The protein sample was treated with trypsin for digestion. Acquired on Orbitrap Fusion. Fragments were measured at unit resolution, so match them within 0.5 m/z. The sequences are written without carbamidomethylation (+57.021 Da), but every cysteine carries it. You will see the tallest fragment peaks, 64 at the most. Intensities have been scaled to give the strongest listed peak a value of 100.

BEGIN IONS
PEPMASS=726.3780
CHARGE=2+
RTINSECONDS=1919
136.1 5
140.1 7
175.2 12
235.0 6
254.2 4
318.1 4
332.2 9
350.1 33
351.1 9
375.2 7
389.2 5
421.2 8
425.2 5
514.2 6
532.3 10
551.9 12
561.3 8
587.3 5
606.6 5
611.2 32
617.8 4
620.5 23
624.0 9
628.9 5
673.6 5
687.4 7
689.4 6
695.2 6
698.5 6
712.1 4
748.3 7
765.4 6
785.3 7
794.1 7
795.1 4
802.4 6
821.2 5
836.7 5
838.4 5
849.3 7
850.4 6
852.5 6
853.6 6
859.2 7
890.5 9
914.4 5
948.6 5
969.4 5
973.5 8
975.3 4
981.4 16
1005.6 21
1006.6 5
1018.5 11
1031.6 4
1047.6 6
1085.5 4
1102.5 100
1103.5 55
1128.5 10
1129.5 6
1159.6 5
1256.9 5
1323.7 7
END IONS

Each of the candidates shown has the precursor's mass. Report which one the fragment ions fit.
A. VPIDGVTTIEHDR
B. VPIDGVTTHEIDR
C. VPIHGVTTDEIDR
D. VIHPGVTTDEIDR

D; VIHPGVTTDEIDR. b and y ion matches: 3 for A, 4 for B, 8 for C and 12 for D.

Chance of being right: 0.99
Fragment ions:
175.2 → y1
532.3 → y4
748.3 → y6
849.3 → y7
425.2 → y7++
948.6 → y8
1005.6 → y9
1102.5 → y10
551.9 → y10++
620.5 → y11++
350.1 → b3
514.2 → y4-H2O
1085.5 → y10-NH3
611.2 → y11-H2O++
332.2 → b3-H2O
351.1 → b3 13C
1006.6 → y9 13C
1103.5 → y10 13C